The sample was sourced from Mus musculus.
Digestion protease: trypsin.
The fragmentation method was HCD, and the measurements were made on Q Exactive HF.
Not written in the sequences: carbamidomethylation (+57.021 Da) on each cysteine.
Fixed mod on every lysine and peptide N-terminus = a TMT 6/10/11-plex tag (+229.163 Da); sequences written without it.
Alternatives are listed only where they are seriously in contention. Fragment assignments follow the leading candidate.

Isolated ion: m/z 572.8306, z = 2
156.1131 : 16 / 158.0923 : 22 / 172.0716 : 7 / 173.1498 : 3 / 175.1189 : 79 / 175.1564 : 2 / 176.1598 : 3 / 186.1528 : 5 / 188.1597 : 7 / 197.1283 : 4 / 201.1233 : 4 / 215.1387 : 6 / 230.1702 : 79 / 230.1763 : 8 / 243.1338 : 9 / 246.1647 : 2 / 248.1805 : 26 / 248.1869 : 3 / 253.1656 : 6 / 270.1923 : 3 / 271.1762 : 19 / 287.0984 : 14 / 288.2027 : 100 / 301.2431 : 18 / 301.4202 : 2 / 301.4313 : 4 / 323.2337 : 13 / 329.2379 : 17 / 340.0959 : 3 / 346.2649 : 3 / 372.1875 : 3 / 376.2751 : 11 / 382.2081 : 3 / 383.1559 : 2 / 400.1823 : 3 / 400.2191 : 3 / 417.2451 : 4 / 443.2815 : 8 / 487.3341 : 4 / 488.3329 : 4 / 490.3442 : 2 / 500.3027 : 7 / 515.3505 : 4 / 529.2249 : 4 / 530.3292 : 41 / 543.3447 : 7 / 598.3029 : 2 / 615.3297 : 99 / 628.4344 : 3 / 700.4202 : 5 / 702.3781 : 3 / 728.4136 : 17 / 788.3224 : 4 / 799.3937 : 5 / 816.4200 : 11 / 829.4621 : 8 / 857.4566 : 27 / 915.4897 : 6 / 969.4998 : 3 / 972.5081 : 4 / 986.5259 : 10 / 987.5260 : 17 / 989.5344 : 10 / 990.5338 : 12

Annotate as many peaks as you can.
175.12 -> y1 +R | 288.20 -> y2 +I | 417.25 -> y3 +E | 530.33 -> y4 +I | 702.38 -> y6 +GD | 816.42 -> y7 +N | 329.24 -> b1 +V | 443.28 -> b2 +N | 500.30 -> b3 +G | 615.33 -> b4 +D | 728.41 -> b5 +I | 857.46 -> b6 +E | 158.09 -> y1-NH3 | 270.19 -> y2-H2O | 271.18 -> y2-NH3 | 400.22 -> y3-NH3 | 799.39 -> y7-NH3 | 598.30 -> b4-NH3 | 301.24 -> a1 | 700.42 -> a5 | 829.46 -> a6 | 172.07 -> internal-NG | 215.14 -> internal-IE-CO | 243.13 -> internal-IE | 287.10 -> internal-NGD | 400.18 -> internal-NGDI | 230.17 -> whole tag

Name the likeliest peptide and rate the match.
VNGDIEIR [99%]

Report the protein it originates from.
Synapsin-3 (Syn3, Q8JZP2), residues 113 to 120.

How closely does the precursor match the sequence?
+1.4 ppm, based on a calculated m/z of 572.8298.